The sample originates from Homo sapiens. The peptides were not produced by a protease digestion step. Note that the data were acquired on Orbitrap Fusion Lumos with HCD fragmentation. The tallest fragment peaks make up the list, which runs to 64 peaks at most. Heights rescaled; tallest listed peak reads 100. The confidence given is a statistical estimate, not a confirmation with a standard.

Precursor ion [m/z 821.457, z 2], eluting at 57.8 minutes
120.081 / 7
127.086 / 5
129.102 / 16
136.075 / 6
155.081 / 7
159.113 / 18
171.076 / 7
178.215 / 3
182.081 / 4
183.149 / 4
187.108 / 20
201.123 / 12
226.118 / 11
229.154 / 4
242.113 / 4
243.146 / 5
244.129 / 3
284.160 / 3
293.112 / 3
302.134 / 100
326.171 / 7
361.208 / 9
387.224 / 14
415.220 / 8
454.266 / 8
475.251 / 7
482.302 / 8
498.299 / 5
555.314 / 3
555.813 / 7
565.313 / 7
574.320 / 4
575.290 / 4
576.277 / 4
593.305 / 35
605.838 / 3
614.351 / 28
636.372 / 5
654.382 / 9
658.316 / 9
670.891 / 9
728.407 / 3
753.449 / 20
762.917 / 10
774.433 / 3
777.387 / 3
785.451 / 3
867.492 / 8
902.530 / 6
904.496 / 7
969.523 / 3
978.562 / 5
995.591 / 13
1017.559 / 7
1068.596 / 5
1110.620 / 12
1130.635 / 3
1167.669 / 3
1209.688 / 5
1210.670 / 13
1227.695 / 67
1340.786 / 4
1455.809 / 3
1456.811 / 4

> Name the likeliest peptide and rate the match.
SVDIPLDKTVVNKDV
Reliability: 99%

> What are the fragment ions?
361.208: y3; 475.251: y4; 574.320: y5; 774.433: y7; 902.530: y8; 1017.559: y9; 1130.635: y10; 1227.695: y11; 614.351: y11^2+; 1340.786: y12; 670.891: y12^2+; 1455.809: y13; 728.407: y13^2+; 187.108: b2; 302.134: b3; 415.220: b4; 969.523: b9; 1068.596: b10; 1167.669: b11; 762.917: b14^2+; 1209.688: y11-H2O; 1210.670: y11-NH3; 605.838: y11-NH3^2+; 159.113: a2; 387.224: a4; 201.123: int. TV; 243.146: int. NK; 244.129: int. DK; 326.171: int. DIP; 454.266: int. PLDK; 555.314: int. PLDKT; 654.382: int. PLDKTV; 1456.811: y13 iso1